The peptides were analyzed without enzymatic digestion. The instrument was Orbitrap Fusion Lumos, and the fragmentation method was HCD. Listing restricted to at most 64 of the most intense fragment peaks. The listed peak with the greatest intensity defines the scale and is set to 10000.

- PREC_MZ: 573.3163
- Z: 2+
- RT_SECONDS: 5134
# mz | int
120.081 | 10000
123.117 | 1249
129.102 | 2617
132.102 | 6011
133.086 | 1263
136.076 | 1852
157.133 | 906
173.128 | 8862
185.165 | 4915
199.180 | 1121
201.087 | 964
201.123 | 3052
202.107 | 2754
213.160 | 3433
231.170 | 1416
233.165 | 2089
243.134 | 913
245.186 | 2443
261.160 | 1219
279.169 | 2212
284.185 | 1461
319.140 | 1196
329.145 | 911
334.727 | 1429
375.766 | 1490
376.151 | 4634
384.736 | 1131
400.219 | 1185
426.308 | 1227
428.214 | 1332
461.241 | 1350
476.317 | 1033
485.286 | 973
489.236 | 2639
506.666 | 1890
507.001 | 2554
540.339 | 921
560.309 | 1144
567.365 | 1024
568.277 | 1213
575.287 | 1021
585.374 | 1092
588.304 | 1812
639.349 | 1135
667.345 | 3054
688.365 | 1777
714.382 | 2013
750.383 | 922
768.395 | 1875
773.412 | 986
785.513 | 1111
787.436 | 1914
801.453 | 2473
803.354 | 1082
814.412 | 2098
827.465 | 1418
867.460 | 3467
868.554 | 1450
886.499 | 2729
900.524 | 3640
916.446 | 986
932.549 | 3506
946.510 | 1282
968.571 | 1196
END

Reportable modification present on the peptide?
The answer is no.

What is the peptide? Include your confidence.
SLFEKYVFI [99%]

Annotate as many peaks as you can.
132.102	y1
279.169	y2
201.123	b2
768.395	b6
867.460	b7
261.160	y2-H2O
588.304	b5-NH3
750.383	b6-H2O
173.128	a2
568.277	internal-FEKY
120.081	imm. F
136.076	imm. Y
Likely also present: VLM(ox)DLKALLL, charge 2, m/z 572.85; its peaks: b2 213.160, y2 245.186, y7 785.513, b7 787.436, b8 900.524, y8 932.549